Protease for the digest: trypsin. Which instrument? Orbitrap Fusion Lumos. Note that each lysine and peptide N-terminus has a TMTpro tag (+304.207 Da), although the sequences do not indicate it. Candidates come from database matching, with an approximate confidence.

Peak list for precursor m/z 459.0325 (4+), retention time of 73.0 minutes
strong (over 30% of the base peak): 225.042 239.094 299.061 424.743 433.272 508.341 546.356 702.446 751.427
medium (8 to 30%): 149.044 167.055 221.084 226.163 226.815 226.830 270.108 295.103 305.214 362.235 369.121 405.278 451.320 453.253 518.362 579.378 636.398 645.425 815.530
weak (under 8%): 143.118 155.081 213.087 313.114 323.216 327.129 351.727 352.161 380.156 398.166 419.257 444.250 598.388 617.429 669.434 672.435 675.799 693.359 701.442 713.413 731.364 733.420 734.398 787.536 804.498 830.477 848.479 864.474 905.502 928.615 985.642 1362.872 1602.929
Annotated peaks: 155.081 = internal GP | 213.087 = internal PN(deam) | 226.163 = y1^2 | 270.108 = internal GPN(deam) | 305.214 = cleaved tag | 327.129 = internal GPN(deam)G | 362.235 = b1 | 398.166 = internal PN(deam)GAG | 405.278 = a2 | 424.743 = y6^2 | 433.272 = b2 | 451.320 = y1 | 453.253 = y7^2 | 508.341 = y2 | 518.362 = a3 | 546.356 = b3 | 579.378 = y3 | 617.429 = a4 | 636.398 = y4 | 645.425 = b4 | 702.446 = b5 | 734.398 = y5-NH3 | 751.427 = y5 | 787.536 = a6 | 815.530 = b6 | 848.479 = y6 | 905.502 = y7 | 928.615 = b7 | 985.642 = b8
Proposed sequence: GAIVGIIGPN(deam)GAGK
Conf.: confident, 99%
Modifications: deamidation on N10
Molecular formula: C70[13C]14H143N17[15N]4O23
Calculated mass: 1832.1017 Da
Mass error: -0.4 ppm
Explained intensity: 70%
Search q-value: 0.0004
Precursor neutral mass: 1832.101 Da